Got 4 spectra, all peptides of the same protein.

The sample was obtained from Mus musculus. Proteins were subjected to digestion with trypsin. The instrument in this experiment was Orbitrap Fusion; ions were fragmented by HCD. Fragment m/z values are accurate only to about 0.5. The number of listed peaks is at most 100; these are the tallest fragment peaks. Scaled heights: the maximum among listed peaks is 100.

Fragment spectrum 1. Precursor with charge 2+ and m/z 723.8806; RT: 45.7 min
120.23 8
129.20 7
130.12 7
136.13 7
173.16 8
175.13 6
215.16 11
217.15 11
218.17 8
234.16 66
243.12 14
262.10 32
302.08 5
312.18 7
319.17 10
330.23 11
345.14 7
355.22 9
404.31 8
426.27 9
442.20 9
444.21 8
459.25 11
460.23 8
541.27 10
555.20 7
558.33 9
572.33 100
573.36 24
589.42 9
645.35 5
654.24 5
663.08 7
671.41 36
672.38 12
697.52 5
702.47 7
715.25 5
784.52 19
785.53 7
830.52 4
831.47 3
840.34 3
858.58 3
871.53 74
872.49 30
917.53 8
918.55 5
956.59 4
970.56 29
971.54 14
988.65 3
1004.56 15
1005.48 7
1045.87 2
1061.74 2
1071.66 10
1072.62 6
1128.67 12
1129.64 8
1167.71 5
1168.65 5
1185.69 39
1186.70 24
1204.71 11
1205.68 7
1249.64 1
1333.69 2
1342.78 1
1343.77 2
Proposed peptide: NFGGTVSIVPAGEAK 99%
Fragment matches: {"120.23": "imm F", "129.20": "y1-H2O", "218.17": "y2", "234.16": "a2", "262.10": "b2", "302.08": "b3-NH3", "319.17": "b3", "330.23": "y3-NH3", "404.31": "y4", "459.25": "b5-H2O", "558.33": "b6-H2O", "572.33": "y6", "573.36": "y6+i", "645.35": "b7-H2O", "671.41": "y7", "672.38": "y7+i", "784.52": "y8", "785.53": "y8+i", "858.58": "b9-NH3", "871.53": "y9", "872.49": "y9+i", "970.56": "y10", "971.54": "y10+i", "1071.66": "y11", "1128.67": "y12", "1129.64": "y12+i", "1167.71": "y13-H2O", "1185.69": "y13", "1186.70": "y13+i"}

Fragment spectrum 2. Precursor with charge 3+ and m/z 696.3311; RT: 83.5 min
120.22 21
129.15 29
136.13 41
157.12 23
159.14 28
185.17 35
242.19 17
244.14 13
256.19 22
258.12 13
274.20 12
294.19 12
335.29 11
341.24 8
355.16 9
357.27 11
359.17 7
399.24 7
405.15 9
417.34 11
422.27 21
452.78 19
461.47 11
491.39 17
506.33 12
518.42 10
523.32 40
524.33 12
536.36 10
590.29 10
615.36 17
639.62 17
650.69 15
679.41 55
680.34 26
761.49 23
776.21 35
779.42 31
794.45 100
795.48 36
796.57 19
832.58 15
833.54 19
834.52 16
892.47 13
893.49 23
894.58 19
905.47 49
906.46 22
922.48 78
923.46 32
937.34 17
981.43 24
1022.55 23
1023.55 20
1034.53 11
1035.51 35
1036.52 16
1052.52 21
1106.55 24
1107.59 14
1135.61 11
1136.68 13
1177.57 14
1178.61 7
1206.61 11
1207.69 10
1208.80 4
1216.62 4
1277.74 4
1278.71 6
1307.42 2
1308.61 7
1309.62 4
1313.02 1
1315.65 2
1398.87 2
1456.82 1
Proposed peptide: VSSTQEFMAALQDGVTSGMK 99%
Fragment matches: {"120.22": "imm F", "129.15": "y1-H2O", "159.14": "a2", "256.19": "b3-H2O", "274.20": "b3", "335.29": "y3", "357.27": "b4-H2O", "422.27": "y4", "491.39": "b9²⁺", "506.33": "y5-NH3", "518.42": "y10²⁺", "523.32": "y5", "524.33": "y5+i", "615.36": "b6-NH3", "679.41": "y7", "680.34": "y7+i", "761.49": "b7-H2O", "779.42": "b7", "794.45": "y8", "795.48": "y8+i", "833.54": "b16²⁺", "892.47": "b8-H2O", "893.49": "b8-NH3", "905.47": "b18²⁺", "922.48": "y9", "923.46": "y9+i", "981.43": "b9", "1034.53": "b10-H2O", "1035.51": "y10", "1036.52": "y10+i", "1052.52": "b10", "1106.55": "y11", "1107.59": "y11+i", "1177.57": "y12", "1178.61": "y12+i", "1308.61": "y13", "1309.62": "y13+i"}

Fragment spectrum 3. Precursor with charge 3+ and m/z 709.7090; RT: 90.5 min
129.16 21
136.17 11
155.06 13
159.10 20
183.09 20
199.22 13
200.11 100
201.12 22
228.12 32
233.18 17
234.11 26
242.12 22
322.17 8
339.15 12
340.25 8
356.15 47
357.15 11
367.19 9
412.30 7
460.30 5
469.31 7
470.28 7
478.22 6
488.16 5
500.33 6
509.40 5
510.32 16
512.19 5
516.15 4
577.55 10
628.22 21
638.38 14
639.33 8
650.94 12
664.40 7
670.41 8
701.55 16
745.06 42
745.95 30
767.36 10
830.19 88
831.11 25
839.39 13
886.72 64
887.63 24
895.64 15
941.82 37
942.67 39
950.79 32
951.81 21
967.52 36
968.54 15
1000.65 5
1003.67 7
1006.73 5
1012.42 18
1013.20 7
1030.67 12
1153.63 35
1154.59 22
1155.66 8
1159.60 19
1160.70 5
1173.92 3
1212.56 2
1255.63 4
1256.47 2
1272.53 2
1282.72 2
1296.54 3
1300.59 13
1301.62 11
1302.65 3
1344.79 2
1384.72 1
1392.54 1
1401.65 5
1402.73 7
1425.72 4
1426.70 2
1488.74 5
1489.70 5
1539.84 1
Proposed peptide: NLQLGISTFWSLEKFESK 99%
Fragment matches: {"129.16": "y1-H2O", "159.10": "imm W", "200.11": "a2", "228.12": "b2", "234.11": "y2", "339.15": "b3-NH3", "356.15": "b3", "357.15": "b3+i", "469.31": "b4", "510.32": "y4", "577.55": "y9²⁺", "638.38": "y5", "650.94": "y10²⁺", "701.55": "y11²⁺", "745.06": "y12²⁺", "767.36": "y6", "830.19": "y14²⁺", "886.72": "y15²⁺", "950.79": "y16²⁺", "967.52": "y8", "968.54": "y8+i", "1153.63": "y9", "1154.59": "y9+i", "1300.59": "y10", "1301.62": "y10+i", "1401.65": "y11", "1488.74": "y12", "1489.70": "b13"}

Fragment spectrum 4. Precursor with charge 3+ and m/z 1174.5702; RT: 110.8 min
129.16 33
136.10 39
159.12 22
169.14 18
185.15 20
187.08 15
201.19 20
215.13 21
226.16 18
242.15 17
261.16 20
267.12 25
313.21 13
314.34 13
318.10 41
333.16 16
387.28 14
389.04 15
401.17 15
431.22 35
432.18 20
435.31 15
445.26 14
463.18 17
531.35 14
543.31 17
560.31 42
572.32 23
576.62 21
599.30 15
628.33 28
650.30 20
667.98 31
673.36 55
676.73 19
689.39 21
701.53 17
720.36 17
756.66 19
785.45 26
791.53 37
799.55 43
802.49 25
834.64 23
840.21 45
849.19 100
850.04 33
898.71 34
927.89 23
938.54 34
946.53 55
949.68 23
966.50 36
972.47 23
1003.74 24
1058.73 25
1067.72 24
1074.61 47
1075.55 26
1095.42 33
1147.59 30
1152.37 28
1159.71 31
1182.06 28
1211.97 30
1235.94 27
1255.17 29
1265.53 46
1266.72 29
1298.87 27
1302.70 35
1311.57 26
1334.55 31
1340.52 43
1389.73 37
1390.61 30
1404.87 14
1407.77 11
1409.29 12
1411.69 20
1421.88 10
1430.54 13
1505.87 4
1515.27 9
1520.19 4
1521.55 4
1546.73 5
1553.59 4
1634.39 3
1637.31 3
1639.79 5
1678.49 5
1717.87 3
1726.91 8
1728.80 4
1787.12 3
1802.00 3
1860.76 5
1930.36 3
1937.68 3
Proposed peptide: EHPVSGPYVEGLSMNVVSSYSDIQSWLELGNK 99%
Fragment matches: {"129.16": "y1-H2O", "136.10": "imm Y", "159.12": "imm W", "261.16": "y2", "267.12": "b2", "318.10": "y3", "431.22": "y4", "445.26": "b4-H2O", "463.18": "b4", "543.31": "y5-NH3", "560.31": "y5", "673.36": "y6", "799.55": "b15²⁺", "849.19": "b16²⁺", "898.71": "b17²⁺", "946.53": "y8", "966.50": "b9", "1074.61": "y9", "1075.55": "y9+i", "1095.42": "b10", "1265.53": "b12", "1266.72": "b12+i", "1302.70": "y11", "1334.55": "b13-H2O", "1389.73": "y12", "1390.61": "y12+i", "1639.79": "y14", "1726.91": "y15"}

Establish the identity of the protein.
Kinesin-like protein KIF14 (Kif14, L0N7N1).